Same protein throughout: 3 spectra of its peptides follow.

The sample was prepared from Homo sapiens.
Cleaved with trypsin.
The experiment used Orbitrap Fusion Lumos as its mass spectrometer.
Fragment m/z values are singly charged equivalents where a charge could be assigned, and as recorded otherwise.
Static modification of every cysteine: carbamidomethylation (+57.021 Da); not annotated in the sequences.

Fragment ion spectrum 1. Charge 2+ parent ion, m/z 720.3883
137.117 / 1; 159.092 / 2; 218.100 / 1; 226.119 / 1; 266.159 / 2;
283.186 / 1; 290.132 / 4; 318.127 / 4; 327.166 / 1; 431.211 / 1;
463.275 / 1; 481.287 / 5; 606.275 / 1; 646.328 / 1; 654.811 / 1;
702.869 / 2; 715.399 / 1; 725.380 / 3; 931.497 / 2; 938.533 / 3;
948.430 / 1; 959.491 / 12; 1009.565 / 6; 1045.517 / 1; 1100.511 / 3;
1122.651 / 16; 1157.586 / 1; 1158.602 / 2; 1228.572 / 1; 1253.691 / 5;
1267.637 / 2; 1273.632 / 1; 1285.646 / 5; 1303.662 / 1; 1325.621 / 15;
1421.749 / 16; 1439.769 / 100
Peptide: WMLAGR[Label:13C(6)15N(4)]PHPTQK[Label:13C(6)15N(2)] (99%)
Ion assignments: 283.186 [y2], 481.287 [y4], 715.399 [y6], 938.533 [y8], 1009.565 [y9], 1122.651 [y10], 1253.691 [y11], 318.127 [b2], 431.211 [b3], 725.380 [b6], 959.491 [b8], 1157.586 [b10], 1285.646 [b11], 137.117 [y1-H2O], 266.159 [y2-NH3], 463.275 [y4-H2O], 1267.637 [b11-H2O], 290.132 [a2], 931.497 [a8], 1439.769 [prec], 327.166 [int PTQ], 159.092 [immonium W]

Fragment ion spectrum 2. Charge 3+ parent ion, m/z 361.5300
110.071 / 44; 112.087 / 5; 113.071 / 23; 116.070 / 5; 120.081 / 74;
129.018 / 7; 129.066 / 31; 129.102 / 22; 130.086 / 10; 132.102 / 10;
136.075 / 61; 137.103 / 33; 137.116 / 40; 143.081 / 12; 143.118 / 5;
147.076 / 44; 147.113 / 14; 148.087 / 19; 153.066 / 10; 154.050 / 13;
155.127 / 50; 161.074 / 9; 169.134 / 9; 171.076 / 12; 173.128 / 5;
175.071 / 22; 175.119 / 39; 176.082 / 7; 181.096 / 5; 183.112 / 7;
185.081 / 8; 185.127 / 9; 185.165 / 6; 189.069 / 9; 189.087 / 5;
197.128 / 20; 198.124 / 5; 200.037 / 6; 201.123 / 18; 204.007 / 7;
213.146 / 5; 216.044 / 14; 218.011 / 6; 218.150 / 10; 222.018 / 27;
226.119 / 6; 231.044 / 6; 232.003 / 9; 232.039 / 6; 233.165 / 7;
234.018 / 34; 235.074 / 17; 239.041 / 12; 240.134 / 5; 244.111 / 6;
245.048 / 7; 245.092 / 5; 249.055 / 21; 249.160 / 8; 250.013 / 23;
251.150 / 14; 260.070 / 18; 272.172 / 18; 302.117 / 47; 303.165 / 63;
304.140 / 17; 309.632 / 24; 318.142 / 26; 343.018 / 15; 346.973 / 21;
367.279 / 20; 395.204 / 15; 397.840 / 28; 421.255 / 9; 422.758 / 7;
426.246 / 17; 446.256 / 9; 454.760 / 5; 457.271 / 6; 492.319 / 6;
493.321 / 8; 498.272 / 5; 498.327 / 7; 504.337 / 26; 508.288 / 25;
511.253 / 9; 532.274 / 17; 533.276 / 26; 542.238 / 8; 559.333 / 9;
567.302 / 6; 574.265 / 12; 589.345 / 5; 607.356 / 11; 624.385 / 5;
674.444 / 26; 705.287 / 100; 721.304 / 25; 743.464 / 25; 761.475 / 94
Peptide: SSM[Oxidation]SGLHLVK[Label:13C(6)15N(2)] (99%)
Ion assignments: 155.127 [y1], 367.279 [y3], 504.337 [y4], 674.444 [y6], 761.475 [y7], 454.760 [y8^2+], 498.272 [y9^2+], 175.071 [b2], 137.116 [y1-H2O], 743.464 [y7-H2O], 422.758 [y8-CH4SO^2+], 147.076 [a2], 395.204 [int SGLH], 421.255 [int GLHL], 110.071 [immonium H]

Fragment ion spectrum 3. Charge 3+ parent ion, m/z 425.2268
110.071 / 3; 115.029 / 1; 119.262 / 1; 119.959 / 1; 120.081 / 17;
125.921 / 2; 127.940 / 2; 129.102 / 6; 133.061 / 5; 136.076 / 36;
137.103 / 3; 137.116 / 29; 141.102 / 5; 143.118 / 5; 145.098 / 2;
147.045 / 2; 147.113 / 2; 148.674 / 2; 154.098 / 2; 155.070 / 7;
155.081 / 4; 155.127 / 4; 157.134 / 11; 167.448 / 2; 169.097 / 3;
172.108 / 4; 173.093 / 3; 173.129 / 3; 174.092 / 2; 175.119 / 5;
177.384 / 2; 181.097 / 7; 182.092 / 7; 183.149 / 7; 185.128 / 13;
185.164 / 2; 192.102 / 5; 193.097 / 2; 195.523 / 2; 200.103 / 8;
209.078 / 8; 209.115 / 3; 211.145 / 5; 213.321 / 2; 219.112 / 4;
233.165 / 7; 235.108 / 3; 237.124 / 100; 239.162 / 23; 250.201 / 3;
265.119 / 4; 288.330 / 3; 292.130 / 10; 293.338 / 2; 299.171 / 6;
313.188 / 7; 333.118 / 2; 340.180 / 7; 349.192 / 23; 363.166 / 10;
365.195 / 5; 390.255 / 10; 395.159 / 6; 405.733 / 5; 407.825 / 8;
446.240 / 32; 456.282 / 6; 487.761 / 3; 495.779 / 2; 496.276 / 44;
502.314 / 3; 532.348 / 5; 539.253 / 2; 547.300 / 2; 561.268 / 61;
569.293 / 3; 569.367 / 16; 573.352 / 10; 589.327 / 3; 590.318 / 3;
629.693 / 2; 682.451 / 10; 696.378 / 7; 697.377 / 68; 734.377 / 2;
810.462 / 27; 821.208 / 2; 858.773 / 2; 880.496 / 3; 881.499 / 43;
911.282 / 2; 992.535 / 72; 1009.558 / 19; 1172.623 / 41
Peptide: TYQAIK[Label:13C(6)15N(2)]DFNR[Label:13C(6)15N(4)] (99%)
Ion assignments: 185.128 [y1], 299.171 [y2], 446.240 [y3], 561.268 [y4], 697.377 [y5], 349.192 [y5^2+], 810.462 [y6], 405.733 [y6^2+], 881.499 [y7], 1009.558 [y8], 1172.623 [y9], 265.119 [b2], 992.535 [y8-NH3], 496.276 [y8-H2O^2+], 696.378 [b6-NH3], 237.124 [a2], 172.108 [int QA-CO], 200.103 [int QA], 250.201 [int IK[Label:13C(6)15N(2)]], 292.130 [int YQ], 313.188 [int QAI], 363.166 [int YQA], 120.081 [immonium F], 136.076 [immonium Y]

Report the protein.
Acetyl-CoA carboxylase 1 (ACACA, Q13085).